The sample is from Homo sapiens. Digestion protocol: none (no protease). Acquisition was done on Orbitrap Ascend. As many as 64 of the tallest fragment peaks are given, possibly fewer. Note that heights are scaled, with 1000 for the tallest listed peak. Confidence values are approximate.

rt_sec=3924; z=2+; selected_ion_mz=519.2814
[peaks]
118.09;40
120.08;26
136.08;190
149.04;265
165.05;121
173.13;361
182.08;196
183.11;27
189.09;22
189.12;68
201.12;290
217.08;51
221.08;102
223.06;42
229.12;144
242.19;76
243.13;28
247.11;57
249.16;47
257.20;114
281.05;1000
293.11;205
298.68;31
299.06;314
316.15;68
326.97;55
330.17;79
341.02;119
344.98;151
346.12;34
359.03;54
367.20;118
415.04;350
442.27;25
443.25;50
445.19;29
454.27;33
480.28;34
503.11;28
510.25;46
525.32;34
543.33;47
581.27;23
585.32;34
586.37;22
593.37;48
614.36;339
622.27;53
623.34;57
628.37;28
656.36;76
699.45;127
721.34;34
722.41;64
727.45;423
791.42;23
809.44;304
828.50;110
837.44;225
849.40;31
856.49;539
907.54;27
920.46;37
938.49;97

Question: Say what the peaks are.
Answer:
136.08: imm. Y
182.08: y1
201.12: a2
229.12: b2
316.15: b3
330.17: int(SEL)
346.12: int(ESE)
367.20: y3
443.25: int(SELL)
445.19: b4
480.28: y4
593.37: y5
722.41: y6
809.44: y7
938.49: y8

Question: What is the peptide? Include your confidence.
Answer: VESELLKGY (confidence 99%)

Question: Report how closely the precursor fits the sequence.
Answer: Against the calculated m/z of 519.2793, the error is +4.0 ppm.

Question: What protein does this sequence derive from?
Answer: Solute carrier family 38 member 6 (SLC38A6, Q8IZM9), residues 311 to 319.